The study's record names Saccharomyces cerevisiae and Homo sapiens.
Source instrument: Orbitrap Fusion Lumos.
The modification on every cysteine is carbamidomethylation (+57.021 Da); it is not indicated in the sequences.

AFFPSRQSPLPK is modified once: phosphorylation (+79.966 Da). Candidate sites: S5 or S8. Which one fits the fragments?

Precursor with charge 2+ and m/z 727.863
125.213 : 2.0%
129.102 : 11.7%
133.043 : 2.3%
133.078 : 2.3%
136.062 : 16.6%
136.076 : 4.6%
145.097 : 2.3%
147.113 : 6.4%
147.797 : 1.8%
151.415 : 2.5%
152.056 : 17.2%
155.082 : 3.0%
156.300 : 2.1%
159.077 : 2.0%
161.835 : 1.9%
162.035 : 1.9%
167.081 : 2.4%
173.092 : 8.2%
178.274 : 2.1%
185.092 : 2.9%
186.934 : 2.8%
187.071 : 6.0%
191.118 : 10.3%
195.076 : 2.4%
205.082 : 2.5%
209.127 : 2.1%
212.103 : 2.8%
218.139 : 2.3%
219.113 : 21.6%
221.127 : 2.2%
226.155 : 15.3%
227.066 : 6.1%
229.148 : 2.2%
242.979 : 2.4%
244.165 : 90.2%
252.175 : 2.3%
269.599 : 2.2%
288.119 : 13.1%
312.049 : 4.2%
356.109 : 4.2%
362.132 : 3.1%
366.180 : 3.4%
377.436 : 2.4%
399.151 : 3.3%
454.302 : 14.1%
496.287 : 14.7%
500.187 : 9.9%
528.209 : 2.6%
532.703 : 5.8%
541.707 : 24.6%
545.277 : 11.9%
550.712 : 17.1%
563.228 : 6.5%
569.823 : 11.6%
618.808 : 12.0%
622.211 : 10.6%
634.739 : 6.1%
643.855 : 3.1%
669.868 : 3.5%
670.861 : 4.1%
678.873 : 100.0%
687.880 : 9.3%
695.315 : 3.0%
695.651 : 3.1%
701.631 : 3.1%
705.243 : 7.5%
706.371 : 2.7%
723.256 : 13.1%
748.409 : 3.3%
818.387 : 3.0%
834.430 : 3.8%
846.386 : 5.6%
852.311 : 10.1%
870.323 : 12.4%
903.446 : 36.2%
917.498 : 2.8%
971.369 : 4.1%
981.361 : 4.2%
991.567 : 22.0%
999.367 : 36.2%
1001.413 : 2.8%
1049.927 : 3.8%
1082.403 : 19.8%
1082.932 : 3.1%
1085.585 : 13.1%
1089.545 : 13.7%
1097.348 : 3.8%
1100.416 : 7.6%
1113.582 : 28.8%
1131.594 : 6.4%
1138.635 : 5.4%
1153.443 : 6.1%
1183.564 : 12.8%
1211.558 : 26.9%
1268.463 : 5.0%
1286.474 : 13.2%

The site is S8, that is, AFFPSRQS[Phospho]PLPK. Agreement with b6 at 706.371 and b7 at 834.430 is found for S8 but not for S5.

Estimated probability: 0.98
Fragment assignments:
129.102,y1-H2O
147.113,y1
167.081,int(PS-H2O)
185.092,int(PS)
191.118,a2
219.113,b2
226.155,y2-H2O
244.165,y2
366.180,b3
454.302,y4
496.287,y9-H3PO4++
545.277,y9++
569.823,y10-H3PO4++
618.808,y10++
678.873,parent-H3PO4++
706.371,b6
834.430,b7
903.446,b8-H3PO4
991.567,y9-H3PO4
1001.413,b8
1089.545,y9
1113.582,b10-H3PO4
1138.635,y10-H3PO4
1183.564,a10
1211.558,b10